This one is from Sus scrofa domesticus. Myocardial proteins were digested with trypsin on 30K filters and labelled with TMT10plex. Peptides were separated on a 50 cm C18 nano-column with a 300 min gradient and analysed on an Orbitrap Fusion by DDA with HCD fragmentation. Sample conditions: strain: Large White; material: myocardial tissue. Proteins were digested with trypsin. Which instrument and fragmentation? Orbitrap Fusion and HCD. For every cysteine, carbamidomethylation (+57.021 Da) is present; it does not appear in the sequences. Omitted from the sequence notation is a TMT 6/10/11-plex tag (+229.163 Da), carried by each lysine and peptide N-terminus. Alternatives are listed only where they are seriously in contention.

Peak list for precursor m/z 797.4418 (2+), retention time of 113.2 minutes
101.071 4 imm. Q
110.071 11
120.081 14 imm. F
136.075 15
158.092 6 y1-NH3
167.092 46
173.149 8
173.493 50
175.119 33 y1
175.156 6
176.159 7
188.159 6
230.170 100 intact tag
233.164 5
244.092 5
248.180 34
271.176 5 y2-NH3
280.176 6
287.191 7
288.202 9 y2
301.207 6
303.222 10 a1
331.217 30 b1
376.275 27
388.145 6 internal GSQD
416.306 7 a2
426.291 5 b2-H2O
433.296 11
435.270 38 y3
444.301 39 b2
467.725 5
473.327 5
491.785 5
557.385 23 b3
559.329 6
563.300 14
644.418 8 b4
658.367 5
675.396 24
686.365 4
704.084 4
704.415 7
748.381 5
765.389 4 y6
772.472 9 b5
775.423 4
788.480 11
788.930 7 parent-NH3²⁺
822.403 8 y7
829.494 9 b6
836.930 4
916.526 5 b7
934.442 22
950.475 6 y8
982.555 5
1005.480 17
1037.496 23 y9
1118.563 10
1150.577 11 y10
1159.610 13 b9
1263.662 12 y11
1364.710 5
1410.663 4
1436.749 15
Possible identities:
* TLISQGSQDFLR - very high
Mods: only the fixed ones
Calculated monoisotopic mass: 1592.8725 Da
Precursor mass error: -2.2 ppm
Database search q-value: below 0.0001
Measured neutral mass: 1592.869 Da
Stretches of unproven order: Q8-D9